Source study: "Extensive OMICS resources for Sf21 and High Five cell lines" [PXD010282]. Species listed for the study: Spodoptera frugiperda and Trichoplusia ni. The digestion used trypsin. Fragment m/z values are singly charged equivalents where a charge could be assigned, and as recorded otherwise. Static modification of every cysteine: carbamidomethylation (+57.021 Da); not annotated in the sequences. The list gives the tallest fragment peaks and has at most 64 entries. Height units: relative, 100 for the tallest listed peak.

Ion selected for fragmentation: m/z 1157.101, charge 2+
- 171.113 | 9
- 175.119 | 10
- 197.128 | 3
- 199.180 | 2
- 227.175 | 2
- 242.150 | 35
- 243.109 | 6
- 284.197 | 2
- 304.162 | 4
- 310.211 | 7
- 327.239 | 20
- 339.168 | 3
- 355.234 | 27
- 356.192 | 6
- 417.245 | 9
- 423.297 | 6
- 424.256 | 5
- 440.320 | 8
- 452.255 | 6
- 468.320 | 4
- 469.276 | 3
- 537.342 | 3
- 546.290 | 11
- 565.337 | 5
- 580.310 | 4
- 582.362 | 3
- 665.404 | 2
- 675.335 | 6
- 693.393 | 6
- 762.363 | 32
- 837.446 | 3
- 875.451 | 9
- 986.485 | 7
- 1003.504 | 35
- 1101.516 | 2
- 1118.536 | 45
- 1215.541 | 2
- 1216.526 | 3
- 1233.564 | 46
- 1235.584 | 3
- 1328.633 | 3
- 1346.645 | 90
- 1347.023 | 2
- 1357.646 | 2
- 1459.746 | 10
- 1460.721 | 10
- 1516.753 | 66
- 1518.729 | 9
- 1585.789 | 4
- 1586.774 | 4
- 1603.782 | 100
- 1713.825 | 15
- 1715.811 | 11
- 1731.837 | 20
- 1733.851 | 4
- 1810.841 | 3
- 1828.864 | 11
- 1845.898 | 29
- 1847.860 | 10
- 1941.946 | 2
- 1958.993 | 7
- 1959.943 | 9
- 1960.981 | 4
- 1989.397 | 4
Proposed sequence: LGALLNQSGILDDQISEELER [0.99]
Mods: none; Chemical formula: C98H165N27O37; Calculated mass: 2312.1860 Da; Backbone bonds with an ion: 19 of 20; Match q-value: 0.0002; Protein's organism: Trichoplusia ni; Stretches of unproven order: L1-G2
Peak assignments:
- 171.113 | 9 "b2+"
- 175.119 | 10 "y1+"
- 197.128 | 3 "?"
- 199.180 | 2 "LL-CO internal"
- 227.175 | 2 "LL internal"
- 242.150 | 35 "b3+"
- 243.109 | 6 "NQ internal"
- 284.197 | 2 "GIL internal"
- 304.162 | 4 "y2+"
- 310.211 | 7 "?"
- 327.239 | 20 "a4+"
- 339.168 | 3 "?"
- 355.234 | 27 "b4+"
- 356.192 | 6 "LNQ internal"
- 417.245 | 9 "y3+"
- 423.297 | 6 "?"
- 424.256 | 5 "?"
- 440.320 | 8 "?"
- 452.255 | 6 "?"
- 468.320 | 4 "b5+"
- 469.276 | 3 "LLNQ internal"
- 537.342 | 3 "?"
- 546.290 | 11 "y4+"
- 565.337 | 5 "b6-NH3+"
- 580.310 | 4 "?"
- 582.362 | 3 "b6+"
- 665.404 | 2 "?"
- 675.335 | 6 "y5+"
- 693.393 | 6 "b7-NH3+"
- 762.363 | 32 "y6+"
- 837.446 | 3 "b9-NH3+"
- 875.451 | 9 "y7+"
- 986.485 | 7 "y8-NH3+"
- 1003.504 | 35 "y8+"
- 1101.516 | 2 "y9-NH3+"
- 1118.536 | 45 "y9+"
- 1215.541 | 2 "y10-H2O+"
- 1216.526 | 3 "y10-NH3+"
- 1233.564 | 46 "y10+"
- 1235.584 | 3 "?"
- 1328.633 | 3 "y11-H2O+"
- 1346.645 | 90 "y11+"
- 1347.023 | 2 "?"
- 1357.646 | 2 "?"
- 1459.746 | 10 "y12+"
- 1460.721 | 10 "?"
- 1516.753 | 66 "y13+"
- 1518.729 | 9 "?"
- 1585.789 | 4 "y14-H2O+"
- 1586.774 | 4 "y14-NH3+"
- 1603.782 | 100 "y14+"
- 1713.825 | 15 "y15-H2O+"
- 1715.811 | 11 "?"
- 1731.837 | 20 "y15+"
- 1733.851 | 4 "?"
- 1810.841 | 3 "?"
- 1828.864 | 11 "y16-NH3+"
- 1845.898 | 29 "y16+"
- 1847.860 | 10 "?"
- 1941.946 | 2 "y17-NH3+"
- 1958.993 | 7 "y17+"
- 1959.943 | 9 "?"
- 1960.981 | 4 "?"
- 1989.397 | 4 "?"